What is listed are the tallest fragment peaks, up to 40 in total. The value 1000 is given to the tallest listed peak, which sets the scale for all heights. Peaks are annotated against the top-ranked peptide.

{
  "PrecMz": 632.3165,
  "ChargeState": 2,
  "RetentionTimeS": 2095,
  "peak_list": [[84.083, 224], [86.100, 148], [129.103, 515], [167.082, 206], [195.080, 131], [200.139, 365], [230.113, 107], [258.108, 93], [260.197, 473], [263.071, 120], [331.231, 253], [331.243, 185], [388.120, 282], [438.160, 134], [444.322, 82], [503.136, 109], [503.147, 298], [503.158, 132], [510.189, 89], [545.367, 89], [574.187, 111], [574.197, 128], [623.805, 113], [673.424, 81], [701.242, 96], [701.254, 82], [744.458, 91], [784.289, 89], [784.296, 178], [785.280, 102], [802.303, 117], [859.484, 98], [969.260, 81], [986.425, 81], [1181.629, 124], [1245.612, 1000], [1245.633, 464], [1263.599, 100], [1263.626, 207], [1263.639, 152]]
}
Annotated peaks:
- 260.197: y2
- 503.147: b4-NH3
- 388.120: b3-NH3
- 331.231: y3
- 1263.626: parent
- 802.303: b7-H2O
- 623.805: parent-NH3(2+)
- 574.187: b5-NH3
- 230.113: a2
- 859.484: y8
- 258.108: b2
- 744.458: y7
- 545.367: y5
- 444.322: y4
- 701.254: b6-H2O
- 673.424: y6
- 986.425: b9-H2O
Candidates:
  QEM[Oxidation]DAQTIAKL	0.99
Modified residues: oxidation on M3
Precursor mass error: +0.6 ppm
Explained intensity: 35%
Backbone bonds with an ion: 8 of 10
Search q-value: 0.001
Protein match: Kinesin-like protein KIF15 (KIF15, Q9NS87)
Location: 537-547
Organism: Homo sapiens

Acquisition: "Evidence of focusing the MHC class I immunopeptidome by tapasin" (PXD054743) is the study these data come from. Species: Homo sapiens. Sample conditions: strain: LCL 721.220; material: B-lymphoblast cell line; genotype: HLA-B*44:05 with tapasin; extract: MHC class I immunoaffinity purified peptides, acid eluted; fraction: 6. There was no protease digestion in this experiment. The spectra were recorded on TripleTOF 5600.